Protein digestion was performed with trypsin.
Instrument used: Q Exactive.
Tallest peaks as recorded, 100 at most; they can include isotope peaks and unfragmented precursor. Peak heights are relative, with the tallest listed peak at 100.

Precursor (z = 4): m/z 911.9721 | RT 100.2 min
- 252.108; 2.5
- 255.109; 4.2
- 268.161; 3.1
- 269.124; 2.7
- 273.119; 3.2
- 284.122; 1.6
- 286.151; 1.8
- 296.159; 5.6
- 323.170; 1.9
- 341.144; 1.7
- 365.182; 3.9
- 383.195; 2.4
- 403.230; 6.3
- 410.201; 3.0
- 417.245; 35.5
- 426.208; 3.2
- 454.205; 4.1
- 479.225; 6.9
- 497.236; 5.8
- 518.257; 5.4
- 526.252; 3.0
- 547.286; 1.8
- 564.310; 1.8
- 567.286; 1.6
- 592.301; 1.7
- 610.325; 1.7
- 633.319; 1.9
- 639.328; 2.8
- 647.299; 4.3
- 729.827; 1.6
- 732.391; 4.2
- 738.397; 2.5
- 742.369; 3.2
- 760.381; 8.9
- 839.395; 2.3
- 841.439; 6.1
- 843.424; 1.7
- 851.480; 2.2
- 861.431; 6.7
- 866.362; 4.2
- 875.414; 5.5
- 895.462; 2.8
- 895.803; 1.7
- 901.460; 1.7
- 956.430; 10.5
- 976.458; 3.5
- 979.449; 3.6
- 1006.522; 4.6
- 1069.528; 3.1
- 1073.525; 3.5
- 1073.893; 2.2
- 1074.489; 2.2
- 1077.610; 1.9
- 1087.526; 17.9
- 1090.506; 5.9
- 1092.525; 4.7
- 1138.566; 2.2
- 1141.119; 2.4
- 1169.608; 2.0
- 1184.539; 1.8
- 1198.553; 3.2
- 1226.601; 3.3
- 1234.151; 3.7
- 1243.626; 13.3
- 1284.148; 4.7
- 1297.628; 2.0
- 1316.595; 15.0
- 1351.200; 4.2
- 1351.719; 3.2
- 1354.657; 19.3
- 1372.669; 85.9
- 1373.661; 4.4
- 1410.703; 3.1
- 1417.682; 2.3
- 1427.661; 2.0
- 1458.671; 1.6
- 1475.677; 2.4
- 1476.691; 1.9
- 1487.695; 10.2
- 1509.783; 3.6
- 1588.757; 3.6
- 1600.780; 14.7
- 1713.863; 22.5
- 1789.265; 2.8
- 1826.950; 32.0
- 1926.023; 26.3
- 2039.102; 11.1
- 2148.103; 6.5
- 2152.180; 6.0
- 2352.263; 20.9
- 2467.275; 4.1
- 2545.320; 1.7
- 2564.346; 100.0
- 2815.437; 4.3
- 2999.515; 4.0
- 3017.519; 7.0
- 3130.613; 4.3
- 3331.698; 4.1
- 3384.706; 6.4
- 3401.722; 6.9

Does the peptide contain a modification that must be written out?
No modification to report.

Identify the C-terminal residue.
Arginine, written R.

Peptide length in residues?
Length: 32 residues.

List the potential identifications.
EIANSITTNHPDAELIVLLIDERPEEVTDIER
Confidence in the match: 0.99

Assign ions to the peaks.
417.245: y3 +IER | 633.319: y5 +TD | 732.391: y6 +V | 861.431: y7 +E | 1087.526: y9 +PE | 1243.626: y10 +R | 1372.669: y11 +E | 1487.695: y12 +D | 1600.780: y13 +I | 1713.863: y14 +L | 1826.950: y15 +L | 1926.023: y16 +V | 2039.102: y17 +I | 2152.180: y18 +L | 1141.119: y19++ +E | 2352.263: y20 +A | 2467.275: y21 +D | 1234.151: y21++ | 2564.346: y22 +P | 1351.200: y23++ +H | 2815.437: y24 +N | 3017.519: y26 +TT | 1006.522: y26+++ | 3130.613: y27 +I | 3331.698: y29 +NS | 286.151: y2-H2O | 843.424: y7-H2O | 1226.601: y10-NH3 | 1354.657: y11-H2O | 2999.515: y26-H2O | 3384.706: y30-H2O | 296.159: b3-H2O | 410.201: b4-H2O | 497.236: b5-H2O | 610.325: b6-H2O | 1475.677: b14-H2O | 1588.757: b15-H2O | 901.460: b17-NH3++ | 252.108: int(NH) | 255.109: int(ANS-H2O) | 273.119: int(ANS) | 284.122: int(PDA) | 454.205: int(TTNH) | 526.252: int(PDAEL) | 1373.661: y11 13C | 1476.691: b14-H2O 13C

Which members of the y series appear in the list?
y3, y5, y6, y7, y9, y10, y11, y12, y13, y14, y15, y16, y17, y18, y19, y20, y21, y22, y23, y24, y26, y27 and y29.

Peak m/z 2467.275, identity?
The ion y21 accounts for m/z 2467.275: the last 21 residues (DAELIVLLIDERPEEVTDIER), charge 1+.